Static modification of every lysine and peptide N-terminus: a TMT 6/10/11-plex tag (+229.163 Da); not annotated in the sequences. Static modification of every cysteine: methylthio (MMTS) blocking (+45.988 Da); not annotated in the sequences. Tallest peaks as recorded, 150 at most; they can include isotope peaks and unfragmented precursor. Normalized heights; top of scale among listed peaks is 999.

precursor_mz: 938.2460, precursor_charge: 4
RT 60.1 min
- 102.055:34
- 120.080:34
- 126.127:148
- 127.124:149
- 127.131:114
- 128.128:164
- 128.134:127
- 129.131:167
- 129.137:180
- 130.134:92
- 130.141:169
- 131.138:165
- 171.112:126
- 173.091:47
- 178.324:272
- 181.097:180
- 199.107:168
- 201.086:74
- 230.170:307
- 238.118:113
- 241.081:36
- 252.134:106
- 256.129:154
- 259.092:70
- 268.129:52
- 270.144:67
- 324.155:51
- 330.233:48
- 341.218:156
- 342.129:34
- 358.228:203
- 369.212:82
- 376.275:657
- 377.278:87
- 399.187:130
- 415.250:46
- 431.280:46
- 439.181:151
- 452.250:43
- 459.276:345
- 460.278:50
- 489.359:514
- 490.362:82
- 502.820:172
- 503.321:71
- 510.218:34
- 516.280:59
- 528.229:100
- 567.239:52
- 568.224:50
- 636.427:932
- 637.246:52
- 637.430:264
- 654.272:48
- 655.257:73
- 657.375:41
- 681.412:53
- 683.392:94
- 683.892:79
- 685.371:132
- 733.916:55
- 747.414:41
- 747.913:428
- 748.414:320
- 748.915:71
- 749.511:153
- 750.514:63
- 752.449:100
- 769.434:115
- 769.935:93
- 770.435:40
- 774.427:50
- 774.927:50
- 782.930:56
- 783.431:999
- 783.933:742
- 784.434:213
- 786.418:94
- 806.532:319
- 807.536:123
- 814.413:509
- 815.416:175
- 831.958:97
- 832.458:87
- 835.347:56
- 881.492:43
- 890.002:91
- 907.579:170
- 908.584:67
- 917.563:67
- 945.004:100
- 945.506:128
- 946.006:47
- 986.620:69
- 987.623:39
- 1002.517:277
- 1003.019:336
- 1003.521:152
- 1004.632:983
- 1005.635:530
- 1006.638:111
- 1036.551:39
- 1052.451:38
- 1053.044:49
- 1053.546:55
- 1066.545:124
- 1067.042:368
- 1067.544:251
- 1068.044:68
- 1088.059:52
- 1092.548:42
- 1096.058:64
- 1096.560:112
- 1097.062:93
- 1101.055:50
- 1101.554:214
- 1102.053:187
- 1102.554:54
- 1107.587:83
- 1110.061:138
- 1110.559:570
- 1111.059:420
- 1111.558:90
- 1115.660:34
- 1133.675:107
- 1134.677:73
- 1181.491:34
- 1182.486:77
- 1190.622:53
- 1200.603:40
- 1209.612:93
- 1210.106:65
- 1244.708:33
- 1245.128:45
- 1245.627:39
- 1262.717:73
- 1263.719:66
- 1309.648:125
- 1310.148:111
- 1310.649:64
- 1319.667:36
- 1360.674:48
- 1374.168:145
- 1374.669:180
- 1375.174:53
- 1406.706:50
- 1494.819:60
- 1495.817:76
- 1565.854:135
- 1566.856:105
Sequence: QTPEEPPKEAPPEDQSPTAEEPTGIFLK (99%)
Modifications: only the fixed ones
Formula: C159[13C]12H268N35[15N]3O55
Share of listed intensity explained: 77%
Bond coverage: 21 of 27
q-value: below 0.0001
Source protein: Myosin-binding protein C, fast-type (Mybpc2, Q5XKE0)
Position in protein: 25-52
Observed mass: 3748.955 Da
Stretches of unproven order: P3-E4, P6-K8, P12-E13, P17-A19
Marked peaks:
| m/z | ion |
|---|---|
| 102.055 | imm. E |
| 120.080 | imm. F |
| 126.127 | reporter ion |
| 127.124 | reporter ion |
| 127.131 | reporter ion |
| 128.128 | reporter ion |
| 128.134 | reporter ion |
| 129.131 | reporter ion |
| 129.137 | reporter ion |
| 130.134 | reporter ion |
| 130.141 | reporter ion |
| 131.138 | reporter ion |
| 171.112 | internal GI |
| 173.091 | internal TA |
| 181.097 | internal TP-H2O |
| 199.107 | internal TP |
| 201.086 | internal EA |
| 230.170 | intact tag |
| 238.118 | internal PTG-H2O |
| 241.081 | internal EE-H2O |
| 252.134 | internal PTA-H2O |
| 256.129 | internal PTG |
| 259.092 | internal EE |
| 270.144 | internal PTA |
| 324.155 | internal EPP |
| 330.233 | a1 |
| 342.129 | internal PED |
| 358.228 | b1 |
| 369.212 | internal PTGI |
| 376.275 | y1 |
| 377.278 | y1 isotope |
| 399.187 | internal PTAE |
| 431.280 | a2 |
| 439.181 | internal PPED |
| 459.276 | b2 |
| 460.278 | b2 isotope |
| 489.359 | y2 |
| 490.362 | y2 isotope |
| 502.820 | y7++ |
| 503.321 | y7++ isotope |
| 516.280 | internal PTGIF |
| 528.229 | internal PTAEE |
| 567.239 | internal PPEDQ |
| 636.427 | y3 |
| 637.430 | y3 isotope |
| 654.272 | internal PPEDQS |
| 657.375 | a4 |
| 681.412 | internal EPPK |
| 683.392 | b8++ |
| 683.892 | b8++ isotope |
| 685.371 | b4 |
| 747.913 | b9++ |
| 748.414 | b9++ isotope |
| 748.915 | b9++ 2nd isotope |
| 749.511 | y4 |
| 750.514 | y4 isotope |
| 752.449 | internal PPKEA |
| 774.427 | b10-H2O++ |
| 774.927 | b10-H2O++ isotope |
| 783.431 | b10++ |
| 783.933 | b10++ isotope |
| 784.434 | b10++ 2nd isotope |
| 786.418 | a5 |
| 806.532 | y5 |
| 807.536 | y5 isotope |
| 814.413 | b5 |
| 815.416 | b5 isotope |
| 831.958 | b11++ |
| 832.458 | b11++ isotope |
| 907.579 | y6 |
| 908.584 | y6 isotope |
| 945.004 | b13++ |
| 945.506 | b13++ isotope |
| 946.006 | b13++ 2nd isotope |
| 986.620 | y7-H2O |
| 987.623 | y7-H2O isotope |
| 1002.517 | b14++ |
| 1003.019 | b14++ isotope |
| 1003.521 | b14++ 2nd isotope |
| 1004.632 | y7 |
| 1005.635 | y7 isotope |
| 1006.638 | y7 2nd isotope |
| 1066.545 | b15++ |
| 1101.055 | b16-H2O++ |
| 1101.554 | b16-NH3++ |
| 1102.053 | b16-NH3++ isotope |
| 1102.554 | b16-NH3++ 2nd isotope |
| 1110.061 | b16++ |
| 1115.660 | y8-H2O |
| 1133.675 | y8 |
| 1134.677 | y8 isotope |
| 1200.603 | b18-NH3++ |
| 1244.708 | y9-H2O |
| 1262.717 | y9 |
| 1263.719 | y9 isotope |
| 1494.819 | b9 |
| 1495.817 | b9 isotope |
| 1565.854 | b10 |
| 1566.856 | b10 isotope |

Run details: Sample organism: Mus musculus. Recorded for this sample: strain: C57BL/6J; material: quadriceps muscle; extract: TiO2 phosphopeptide enrichment (acetyl-lysine flow-through); sex: female; mixed groups: young, aged, aged + Corylin, pooled reference. The digest was prepared with trypsin. Data were collected on Orbitrap Fusion Lumos.